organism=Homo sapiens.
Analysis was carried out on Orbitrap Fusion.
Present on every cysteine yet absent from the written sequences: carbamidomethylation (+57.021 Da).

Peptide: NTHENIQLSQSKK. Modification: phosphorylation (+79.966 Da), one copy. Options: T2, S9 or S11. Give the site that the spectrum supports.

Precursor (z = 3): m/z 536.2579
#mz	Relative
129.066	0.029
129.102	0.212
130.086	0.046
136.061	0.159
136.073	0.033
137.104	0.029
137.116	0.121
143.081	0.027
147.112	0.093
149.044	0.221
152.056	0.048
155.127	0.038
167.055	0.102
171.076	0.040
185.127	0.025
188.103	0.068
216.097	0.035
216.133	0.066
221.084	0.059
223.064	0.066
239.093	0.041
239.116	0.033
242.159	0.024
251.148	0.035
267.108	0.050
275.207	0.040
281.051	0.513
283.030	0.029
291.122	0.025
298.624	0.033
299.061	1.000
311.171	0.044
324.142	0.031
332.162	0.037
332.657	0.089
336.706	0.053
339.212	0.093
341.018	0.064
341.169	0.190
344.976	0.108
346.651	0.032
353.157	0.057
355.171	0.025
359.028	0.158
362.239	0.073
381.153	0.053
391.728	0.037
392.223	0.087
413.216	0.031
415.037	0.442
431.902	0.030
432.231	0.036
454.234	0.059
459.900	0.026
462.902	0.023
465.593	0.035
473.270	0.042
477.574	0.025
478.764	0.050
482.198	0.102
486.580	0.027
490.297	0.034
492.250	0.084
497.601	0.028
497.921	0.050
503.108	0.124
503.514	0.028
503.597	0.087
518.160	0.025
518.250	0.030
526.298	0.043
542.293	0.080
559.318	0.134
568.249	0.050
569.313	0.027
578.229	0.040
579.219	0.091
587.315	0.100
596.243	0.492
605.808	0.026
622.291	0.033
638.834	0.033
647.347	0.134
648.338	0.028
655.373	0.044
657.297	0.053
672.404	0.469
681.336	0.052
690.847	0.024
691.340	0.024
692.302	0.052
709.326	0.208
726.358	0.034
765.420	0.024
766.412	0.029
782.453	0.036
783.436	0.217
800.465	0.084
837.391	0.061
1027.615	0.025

Answer: S9 (NTHENIQLS[Phospho]QSKK). On the basis of y3 at 362.239 and y4 at 490.297, the site that fits is S9, not S11. Modification at S9 explains b4 at 482.198, b5 at 596.243 and b6 at 709.326; modification at T2 does not.

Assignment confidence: 99%
Peak annotations: 129.102 is y1-H2O; 130.086 is y1-NH3; 147.112 is y1; 188.103 is a2; 216.097 is b2; 275.207 is y2; 298.624 is b5^2+; 336.706 is y6-H3PO4^2+; 346.651 is b6-NH3^2+; 353.157 is b3; 355.171 is b6^2+; 362.239 is y3; 381.153 is internal-HEN; 473.270 is y4-NH3; 482.198 is b4; 490.297 is y4; 503.597 is precursor-H3PO4^3+; 559.318 is y5-H3PO4; 568.249 is a5; 578.229 is b5-H2O; 579.219 is b5-NH3; 596.243 is b5; 647.347 is y11-H3PO4^2+; 657.297 is y5; 672.404 is y6-H3PO4; 681.336 is a6; 692.302 is b6-NH3; 709.326 is b6; 800.465 is y7-H3PO4; 837.391 is b7